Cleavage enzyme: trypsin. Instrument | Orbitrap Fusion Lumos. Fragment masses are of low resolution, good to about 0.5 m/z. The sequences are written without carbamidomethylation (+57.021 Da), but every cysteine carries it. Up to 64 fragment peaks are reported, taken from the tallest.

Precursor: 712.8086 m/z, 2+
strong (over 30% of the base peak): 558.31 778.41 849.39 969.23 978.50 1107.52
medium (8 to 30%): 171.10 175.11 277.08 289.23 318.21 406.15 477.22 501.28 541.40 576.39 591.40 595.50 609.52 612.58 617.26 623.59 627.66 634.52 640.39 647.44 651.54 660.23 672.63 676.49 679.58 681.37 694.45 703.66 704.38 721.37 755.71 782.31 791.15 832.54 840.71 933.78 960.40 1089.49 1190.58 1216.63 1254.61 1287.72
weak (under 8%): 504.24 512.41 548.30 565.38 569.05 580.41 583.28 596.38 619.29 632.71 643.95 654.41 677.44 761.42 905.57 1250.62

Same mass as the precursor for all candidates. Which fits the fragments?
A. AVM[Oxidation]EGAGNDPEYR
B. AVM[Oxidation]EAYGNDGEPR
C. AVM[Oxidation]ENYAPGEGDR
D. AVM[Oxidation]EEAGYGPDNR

Final answer: D, AVM[Oxidation]EEAGYGPDNR.

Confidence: 0.99
Assignments:
171.10 b2
175.11 y1
289.23 y2
318.21 b3
501.28 y4
548.30 a5
558.31 y5
576.39 b5
647.44 b6
703.66 prec-H2O(2+)
721.37 y6
761.42 y7-NH3
778.41 y7
849.39 y8
978.50 y9
1089.49 y10-H2O
1107.52 y10
1250.62 b12
1254.61 y11